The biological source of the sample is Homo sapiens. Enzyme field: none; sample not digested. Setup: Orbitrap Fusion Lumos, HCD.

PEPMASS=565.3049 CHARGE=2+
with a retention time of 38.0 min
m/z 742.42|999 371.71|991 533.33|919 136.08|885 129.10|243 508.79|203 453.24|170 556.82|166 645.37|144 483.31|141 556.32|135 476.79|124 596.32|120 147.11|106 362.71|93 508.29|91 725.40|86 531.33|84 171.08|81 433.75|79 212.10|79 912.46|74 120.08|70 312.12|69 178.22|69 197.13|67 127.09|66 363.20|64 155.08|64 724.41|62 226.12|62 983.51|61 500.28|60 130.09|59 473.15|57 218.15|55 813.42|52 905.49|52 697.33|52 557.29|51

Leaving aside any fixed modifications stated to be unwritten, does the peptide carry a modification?
Yes. The peptide carries the following: cyclisation to pyroglutamate on the N-terminus.

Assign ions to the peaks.
  147.11 y1
  218.15 y2
  531.33 y5
  645.37 y6
  742.42 y7
  371.71 y7^2
  905.49 y8
  453.24 y8^2
  912.46 b8
  983.51 b9
  129.10 y1-H2O
  130.09 y1-NH3
  725.40 y7-NH3
  363.20 y7-NH3^2
  197.13 a2
  212.10 int(PN)
  596.32 int(PNNKAA)
  136.08 imm Y

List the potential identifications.
(pyro)-QLYPNNKAAK (99%)

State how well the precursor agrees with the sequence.
The theoretical value, m/z 565.3037, yields a relative error of +2.2 ppm.

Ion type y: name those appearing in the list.
y1, y2, y5, y6, y7 and y8.

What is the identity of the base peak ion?
The annotation at m/z 742.42 is y7, which stands for the last 7 residues (PNNKAAK), charge 1+.

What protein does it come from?
Peptidyl-prolyl cis-trans isomerase FKBP4 (FKBP4, Q02790), residues 381 to 390.